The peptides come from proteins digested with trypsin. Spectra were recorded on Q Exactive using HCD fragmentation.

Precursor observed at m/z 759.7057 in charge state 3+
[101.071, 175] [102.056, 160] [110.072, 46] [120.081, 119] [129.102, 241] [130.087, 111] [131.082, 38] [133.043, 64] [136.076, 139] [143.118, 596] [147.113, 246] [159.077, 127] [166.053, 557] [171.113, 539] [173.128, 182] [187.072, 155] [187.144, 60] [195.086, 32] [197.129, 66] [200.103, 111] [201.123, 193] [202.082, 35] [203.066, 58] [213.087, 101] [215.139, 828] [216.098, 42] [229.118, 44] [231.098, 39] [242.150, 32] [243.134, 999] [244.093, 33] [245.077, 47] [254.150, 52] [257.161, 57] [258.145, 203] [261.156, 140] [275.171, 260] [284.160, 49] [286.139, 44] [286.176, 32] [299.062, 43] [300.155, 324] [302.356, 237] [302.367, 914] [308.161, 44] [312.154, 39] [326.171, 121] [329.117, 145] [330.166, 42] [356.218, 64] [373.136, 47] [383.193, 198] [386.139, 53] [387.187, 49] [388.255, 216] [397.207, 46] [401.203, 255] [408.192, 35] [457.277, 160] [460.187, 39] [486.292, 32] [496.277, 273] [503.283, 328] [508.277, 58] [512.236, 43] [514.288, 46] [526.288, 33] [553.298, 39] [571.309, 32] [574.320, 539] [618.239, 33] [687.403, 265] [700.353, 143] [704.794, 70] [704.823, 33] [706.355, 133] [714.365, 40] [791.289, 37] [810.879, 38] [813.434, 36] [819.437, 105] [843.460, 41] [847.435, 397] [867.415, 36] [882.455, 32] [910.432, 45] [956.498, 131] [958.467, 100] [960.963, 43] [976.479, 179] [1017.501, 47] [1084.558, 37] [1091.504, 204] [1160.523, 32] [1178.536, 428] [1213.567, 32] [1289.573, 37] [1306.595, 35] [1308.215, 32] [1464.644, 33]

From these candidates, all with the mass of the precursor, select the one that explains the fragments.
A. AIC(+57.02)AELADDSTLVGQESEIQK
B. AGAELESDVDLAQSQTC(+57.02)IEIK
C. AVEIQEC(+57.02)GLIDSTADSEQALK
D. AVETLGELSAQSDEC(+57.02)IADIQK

The answer is AVETLGELSAQSDEC(+57.02)IADIQK, option D.

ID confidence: 99%
Labelled peaks: 101.071 is Imm-Q; 102.056 is Imm-E; 129.102 is y1-H2O; 130.087 is y1-NH3; 131.082 is internal SA-CO; 133.043 is Imm-C(cam); 143.118 is a2; 147.113 is y1; 159.077 is internal SA; 171.113 is b2; 173.128 is internal LS-CO; 187.072 is internal GE; 187.144 is internal TL-CO; 197.129 is internal TL-H2O; 200.103 is internal AQ; 201.123 is internal LS; 203.066 is internal SD; 213.087 is internal ET-H2O; 215.139 is internal TL; 216.098 is internal QS; 229.118 is internal VE; 231.098 is internal ET; 242.150 is internal IQ; 243.134 is internal EL; 245.077 is internal DE; 257.161 is y2-H2O; 258.145 is y2-NH3; 275.171 is y2; 300.155 is b3; 312.154 is internal VET-H2O; 330.166 is internal VET; 383.193 is b4-H2O; 387.187 is internal GELS; 388.255 is y3; 401.203 is b4; 460.187 is internal C(+57.02)IAD; 486.292 is a5; 496.277 is b5-H2O; 503.283 is y4; 514.288 is b5; 553.298 is b6-H2O; 571.309 is b6; 574.320 is y5; 687.403 is y6; 700.353 is b7; 813.434 is b8; 847.435 is y7; 882.455 is b9-H2O; 958.467 is y8-H2O; 976.479 is y8; 1091.504 is y9; 1160.523 is y10-H2O; 1178.536 is y10; 1289.573 is y11-NH3; 1306.595 is y11